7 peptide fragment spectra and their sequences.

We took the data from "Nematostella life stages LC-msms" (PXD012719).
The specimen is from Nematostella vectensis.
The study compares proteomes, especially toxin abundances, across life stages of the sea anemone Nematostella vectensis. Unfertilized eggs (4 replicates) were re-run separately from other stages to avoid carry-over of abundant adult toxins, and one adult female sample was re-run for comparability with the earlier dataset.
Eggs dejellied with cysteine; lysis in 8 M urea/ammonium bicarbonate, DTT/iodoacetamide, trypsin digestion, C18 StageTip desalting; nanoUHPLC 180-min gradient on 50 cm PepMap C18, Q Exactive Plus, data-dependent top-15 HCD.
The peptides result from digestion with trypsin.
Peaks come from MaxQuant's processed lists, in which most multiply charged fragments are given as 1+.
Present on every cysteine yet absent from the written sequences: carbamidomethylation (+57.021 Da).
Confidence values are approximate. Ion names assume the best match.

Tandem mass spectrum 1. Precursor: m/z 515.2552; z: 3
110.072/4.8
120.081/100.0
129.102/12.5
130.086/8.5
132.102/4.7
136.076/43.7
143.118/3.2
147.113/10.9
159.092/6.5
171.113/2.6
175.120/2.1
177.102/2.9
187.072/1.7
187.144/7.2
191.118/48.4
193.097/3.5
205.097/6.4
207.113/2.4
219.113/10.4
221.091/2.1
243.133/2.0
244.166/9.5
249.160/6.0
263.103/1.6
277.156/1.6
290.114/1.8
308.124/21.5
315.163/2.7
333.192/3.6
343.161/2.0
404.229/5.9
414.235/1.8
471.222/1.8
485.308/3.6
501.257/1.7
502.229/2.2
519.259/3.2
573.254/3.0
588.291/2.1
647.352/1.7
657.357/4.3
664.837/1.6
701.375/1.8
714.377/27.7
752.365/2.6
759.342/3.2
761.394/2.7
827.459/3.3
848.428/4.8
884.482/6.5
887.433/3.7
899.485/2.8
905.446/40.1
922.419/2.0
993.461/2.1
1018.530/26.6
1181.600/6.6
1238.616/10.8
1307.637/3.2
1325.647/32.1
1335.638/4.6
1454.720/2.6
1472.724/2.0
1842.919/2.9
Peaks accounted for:
- immonium F, 120.081
- y1-H2O, 129.102
- y1-NH3, 130.086
- immonium Y, 136.076
- internal-LG-CO, 143.118
- y1, 147.113
- immonium W, 159.092
- internal-LG, 171.113
- internal-DA, 187.072
- a2, 191.118
- internal-GY-CO, 193.097
- b2, 219.113
- internal-GY, 221.091
- internal-YL-CO, 249.160
- internal-YL, 277.156
- internal-SGY-H2O, 290.114
- internal-SGY, 308.124
- internal-KDA, 315.163
- y2, 333.192
- y3, 404.229
- y9-NH3²⁺, 501.257
- y4-NH3, 502.229
- y4, 519.259
- y5, 647.352
- y6, 761.394
- y7, 848.428
- y8-H2O, 887.433
- y8, 905.446
- y9, 1018.530
- y10, 1181.600
- y11, 1238.616
- y12-H2O, 1307.637
- y12, 1325.647
- y13, 1472.724
Peptide: AFSGYLGSNKDAWK
Match confidence: 99%
Runners-up: none
Precursor mass error: -1.9 ppm | Explained intensity: 78% | Backbone bonds with an ion: 13 of 13 | Source protein: S-formylglutathione hydrolase (NEMVEDRAFT_v1g243067, A7S5U3) | Position in protein: 187-200 | Residues whose order the peaks leave open: none

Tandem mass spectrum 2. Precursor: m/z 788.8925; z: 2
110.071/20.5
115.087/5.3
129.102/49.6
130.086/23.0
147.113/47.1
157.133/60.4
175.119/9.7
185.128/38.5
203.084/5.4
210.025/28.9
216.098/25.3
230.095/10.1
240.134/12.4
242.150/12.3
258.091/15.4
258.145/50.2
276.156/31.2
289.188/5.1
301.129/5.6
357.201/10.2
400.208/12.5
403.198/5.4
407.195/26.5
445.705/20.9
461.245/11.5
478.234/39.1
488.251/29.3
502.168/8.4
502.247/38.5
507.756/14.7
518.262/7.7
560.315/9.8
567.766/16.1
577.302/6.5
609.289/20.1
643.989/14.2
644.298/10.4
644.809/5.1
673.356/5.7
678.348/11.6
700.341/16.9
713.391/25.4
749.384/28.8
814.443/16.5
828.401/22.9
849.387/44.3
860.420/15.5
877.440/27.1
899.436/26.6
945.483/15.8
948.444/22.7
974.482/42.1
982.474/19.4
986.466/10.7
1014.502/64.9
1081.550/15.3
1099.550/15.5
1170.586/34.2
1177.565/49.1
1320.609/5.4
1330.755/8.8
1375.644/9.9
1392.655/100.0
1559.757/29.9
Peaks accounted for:
- immonium H, 110.071
- y1-H2O, 129.102
- y1-NH3, 130.086
- y1, 147.113
- a2, 157.133
- b2, 185.128
- internal-AM, 203.084
- internal-SQ, 216.098
- y2-H2O, 258.145
- y2, 276.156
- internal-YH, 301.129
- internal-TVAM, 403.198
- y3, 407.195
- y4, 478.234
- y9²⁺, 507.756
- y5, 577.302
- y11-NH3²⁺, 644.809
- y6, 678.348
- b6, 700.341
- y7, 749.384
- b7, 828.401
- y8-NH3, 860.420
- y8, 877.440
- b8, 899.436
- b9-H2O, 982.474
- y9, 1014.502
- b10-H2O, 1081.550
- b10, 1099.550
- b11, 1170.586
- y10, 1177.565
- y12, 1392.655
Peptide: AISQYHQATVAMEK
Match confidence: 99%
Runners-up: none
Precursor mass error: -0.7 ppm | Explained intensity: 62% | Backbone bonds with an ion: 11 of 13 | Source protein: BRO1 domain-containing protein (NEMVEDRAFT_v1g181204, A7RRP2) | Position in protein: 254-267 | Residues whose order the peaks leave open: A1-I2, S3-Q4

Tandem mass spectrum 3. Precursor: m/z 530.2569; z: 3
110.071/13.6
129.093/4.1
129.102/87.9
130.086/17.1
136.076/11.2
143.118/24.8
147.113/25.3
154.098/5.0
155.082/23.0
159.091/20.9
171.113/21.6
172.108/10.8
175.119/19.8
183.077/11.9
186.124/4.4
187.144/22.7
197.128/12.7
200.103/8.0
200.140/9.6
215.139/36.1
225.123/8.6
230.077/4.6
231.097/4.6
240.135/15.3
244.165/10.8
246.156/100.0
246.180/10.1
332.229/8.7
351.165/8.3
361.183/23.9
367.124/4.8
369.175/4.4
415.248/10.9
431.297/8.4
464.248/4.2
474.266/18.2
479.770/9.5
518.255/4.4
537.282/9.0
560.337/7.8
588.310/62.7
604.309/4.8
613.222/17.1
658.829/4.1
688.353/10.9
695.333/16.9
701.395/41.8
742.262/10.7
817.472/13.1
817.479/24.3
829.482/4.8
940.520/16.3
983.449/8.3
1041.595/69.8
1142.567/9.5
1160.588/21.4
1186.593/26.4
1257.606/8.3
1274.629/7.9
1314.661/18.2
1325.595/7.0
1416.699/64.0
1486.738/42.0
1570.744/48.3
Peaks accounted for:
- a2, 172.108
- y1, 175.119
- b2-NH3, 183.077
- b2, 200.103
- y2, 246.156
- y3, 361.183
- y7²⁺, 415.248
- y4, 474.266
- y8²⁺, 479.770
- y9²⁺, 537.282
- y5, 588.310
- b6-H2O, 613.222
- y12²⁺, 695.333
- y6, 701.395
- b7-H2O, 742.262
- y7, 829.482
- y8-H2O, 940.520
- b9-H2O, 983.449
- y10, 1160.588
- y11-NH3, 1257.606
- y11, 1274.629
- b12-H2O, 1325.595
Peptide: QADNSDEKINIDAR
Match confidence: 99%
Runners-up: none
Precursor mass error: -0.0 ppm | Explained intensity: 36% | Backbone bonds with an ion: 12 of 13 | Source protein: 26S proteasome non-ATPase regulatory subunit 1 (NEMVEDRAFT_v1g193603, A7SUA4) | Position in protein: 118-131 | Residues whose order the peaks leave open: Q1-A2

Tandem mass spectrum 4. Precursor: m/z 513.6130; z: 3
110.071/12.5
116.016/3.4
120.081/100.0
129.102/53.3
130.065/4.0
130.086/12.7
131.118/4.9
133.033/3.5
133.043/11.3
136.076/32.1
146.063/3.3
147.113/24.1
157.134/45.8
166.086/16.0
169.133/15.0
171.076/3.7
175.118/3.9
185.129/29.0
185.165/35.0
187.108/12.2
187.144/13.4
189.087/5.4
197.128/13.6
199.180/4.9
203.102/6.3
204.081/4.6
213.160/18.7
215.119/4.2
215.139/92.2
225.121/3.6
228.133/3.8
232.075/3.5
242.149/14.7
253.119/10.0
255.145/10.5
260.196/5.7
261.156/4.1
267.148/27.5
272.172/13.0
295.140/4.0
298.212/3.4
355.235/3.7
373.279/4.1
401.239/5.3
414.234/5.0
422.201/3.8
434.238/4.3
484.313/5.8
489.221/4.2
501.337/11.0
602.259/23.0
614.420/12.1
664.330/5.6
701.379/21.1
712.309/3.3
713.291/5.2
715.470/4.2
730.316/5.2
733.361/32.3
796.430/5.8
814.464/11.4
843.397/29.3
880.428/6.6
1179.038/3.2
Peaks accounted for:
- y1-H2O, 129.102
- y1-NH3, 130.086
- immonium C(cam), 133.043
- immonium Y, 136.076
- y1, 147.113
- y3²⁺, 187.144
- y2, 260.196
- y3, 373.279
- y4-NH3, 484.313
- y4, 501.337
- y5, 614.420
- b6, 664.330
- y6, 715.470
Peptide: YKGSIDCTIQILK
Match confidence: 90%
Runners-up: none
Precursor mass error: -0.2 ppm | Explained intensity: 22% | Backbone bonds with an ion: 7 of 12 | Residues whose order the peaks leave open: Y1-D6

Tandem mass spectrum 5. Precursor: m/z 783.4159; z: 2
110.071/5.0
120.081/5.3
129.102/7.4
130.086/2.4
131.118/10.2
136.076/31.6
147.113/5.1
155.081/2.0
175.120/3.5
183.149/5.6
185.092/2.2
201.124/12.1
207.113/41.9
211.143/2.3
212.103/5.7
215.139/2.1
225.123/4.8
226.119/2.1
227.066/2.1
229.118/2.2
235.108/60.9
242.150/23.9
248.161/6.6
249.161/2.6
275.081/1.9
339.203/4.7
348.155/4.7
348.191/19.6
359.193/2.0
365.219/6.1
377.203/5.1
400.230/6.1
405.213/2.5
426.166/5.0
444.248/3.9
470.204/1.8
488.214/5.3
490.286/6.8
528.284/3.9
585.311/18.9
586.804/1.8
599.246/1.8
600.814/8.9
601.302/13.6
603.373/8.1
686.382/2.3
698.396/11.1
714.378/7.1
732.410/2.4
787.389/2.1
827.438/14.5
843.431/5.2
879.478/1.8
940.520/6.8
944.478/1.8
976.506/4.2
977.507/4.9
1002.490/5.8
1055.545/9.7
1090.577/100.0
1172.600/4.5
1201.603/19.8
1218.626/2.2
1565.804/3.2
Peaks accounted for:
- immonium F, 120.081
- y1-H2O, 129.102
- y1-NH3, 130.086
- immonium Y, 136.076
- y1, 147.113
- a2, 207.113
- internal-PN, 212.103
- internal-QP, 226.119
- b2, 235.108
- internal-LQ, 242.150
- y2, 248.161
- internal-LQP, 339.203
- b3, 348.191
- y3-H2O, 359.193
- y3, 377.203
- internal-YLQ, 405.213
- internal-PNFE, 488.214
- y4, 490.286
- y10-H2O²⁺, 600.814
- y10-NH3²⁺, 601.302
- y5, 603.373
- internal-PNFELI, 714.378
- y6, 732.410
- y7, 879.478
- y8-NH3, 976.506
- y8-NH3 M+1, 977.507
- y9, 1090.577
- b10-NH3, 1172.600
- y10-NH3, 1201.603
- y10, 1218.626
Peptide: AYLQPNFELIETK
Match confidence: 99%
Runners-up: none
Precursor mass error: +2.3 ppm | Explained intensity: 70% | Backbone bonds with an ion: 10 of 12 | Source protein: Methyltransferase type 11 domain-containing protein (NEMVEDRAFT_v1g178601, A7RJ18) | Position in protein: 245-257 | Residues whose order the peaks leave open: A1-Y2, P5-N6

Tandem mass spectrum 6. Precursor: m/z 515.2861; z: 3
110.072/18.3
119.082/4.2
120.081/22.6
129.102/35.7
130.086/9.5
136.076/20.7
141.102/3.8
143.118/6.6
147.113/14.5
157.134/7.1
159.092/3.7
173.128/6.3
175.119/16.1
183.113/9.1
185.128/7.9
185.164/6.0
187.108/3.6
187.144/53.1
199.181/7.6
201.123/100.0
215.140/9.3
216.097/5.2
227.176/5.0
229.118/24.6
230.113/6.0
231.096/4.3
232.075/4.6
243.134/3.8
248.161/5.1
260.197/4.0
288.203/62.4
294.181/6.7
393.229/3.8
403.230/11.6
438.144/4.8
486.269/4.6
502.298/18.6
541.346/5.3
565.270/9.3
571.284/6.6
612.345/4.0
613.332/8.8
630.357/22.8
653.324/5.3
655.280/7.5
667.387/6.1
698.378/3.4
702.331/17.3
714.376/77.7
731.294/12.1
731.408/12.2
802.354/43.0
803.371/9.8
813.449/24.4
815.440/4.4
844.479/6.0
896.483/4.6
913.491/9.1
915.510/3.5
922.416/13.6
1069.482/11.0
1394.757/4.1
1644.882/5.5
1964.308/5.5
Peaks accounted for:
- y1, 175.119
- a2, 187.144
- b2, 215.140
- y2, 288.203
- y3, 403.230
- b4, 486.269
- y4, 502.298
- y5-H2O, 612.345
- y5-NH3, 613.332
- y5, 630.357
- b6, 714.376
- y6, 731.408
- b7, 813.449
- b8-H2O, 896.483
Peptide: TIRDIDVTQVDIR
Match confidence: 99%
Runners-up: none
Precursor mass error: -0.1 ppm | Explained intensity: 37% | Backbone bonds with an ion: 9 of 12 | Source protein: Uncharacterized protein (NEMVEDRAFT_v1g242428, A7S2M2) | Position in protein: 152-164 | Residues whose order the peaks leave open: T1-I2, R3-D4, I5-D6

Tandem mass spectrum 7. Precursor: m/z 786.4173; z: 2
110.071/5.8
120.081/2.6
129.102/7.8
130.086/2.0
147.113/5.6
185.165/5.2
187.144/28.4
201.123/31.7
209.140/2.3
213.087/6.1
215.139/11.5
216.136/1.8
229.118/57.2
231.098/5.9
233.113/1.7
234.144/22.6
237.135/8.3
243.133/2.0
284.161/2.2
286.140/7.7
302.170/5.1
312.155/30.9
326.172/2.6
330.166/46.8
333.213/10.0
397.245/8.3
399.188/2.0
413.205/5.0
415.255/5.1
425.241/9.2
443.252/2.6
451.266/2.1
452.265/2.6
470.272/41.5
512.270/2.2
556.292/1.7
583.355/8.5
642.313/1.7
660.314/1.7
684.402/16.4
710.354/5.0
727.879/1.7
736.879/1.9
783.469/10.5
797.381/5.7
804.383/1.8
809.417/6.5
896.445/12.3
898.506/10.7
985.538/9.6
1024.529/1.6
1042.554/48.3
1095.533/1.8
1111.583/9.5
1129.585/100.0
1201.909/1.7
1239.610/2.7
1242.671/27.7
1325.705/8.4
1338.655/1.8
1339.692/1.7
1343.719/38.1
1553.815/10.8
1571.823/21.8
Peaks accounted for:
- immonium H, 110.071
- y1-H2O, 129.102
- y1-NH3, 130.086
- y1, 147.113
- internal-TL-CO, 187.144
- a2, 201.123
- internal-HV-CO, 209.140
- internal-ET-H2O, 213.087
- internal-TL, 215.139
- y2-H2O, 216.136
- b2, 229.118
- internal-ET, 231.098
- y2, 234.144
- internal-HV, 237.135
- a3, 302.170
- b3-H2O, 312.155
- b3, 330.166
- y3, 333.213
- a4, 415.255
- b4-H2O, 425.241
- b4, 443.252
- internal-VTIH, 451.266
- y4-H2O, 452.265
- y4, 470.272
- b5-H2O, 512.270
- y11-H2O²⁺, 556.292
- y5, 583.355
- y6, 684.402
- y14-H2O²⁺, 727.879
- y14²⁺, 736.879
- y7, 783.469
- y8, 898.506
- y9, 985.538
- y10, 1042.554
- y11-H2O, 1111.583
- y11, 1129.585
- b12, 1239.610
- y12, 1242.671
- y13-H2O, 1325.705
- y13, 1343.719
- p, 1571.823
Peptide: VETLSGSDVTIHVSK
Match confidence: 99%
Runners-up: none
Precursor mass error: -0.1 ppm | Explained intensity: 88% | Backbone bonds with an ion: 14 of 14 | Source protein: FAS1 domain-containing protein (NEMVEDRAFT_v1g957, A7SGF8) | Position in protein: 237-251 | Residues whose order the peaks leave open: none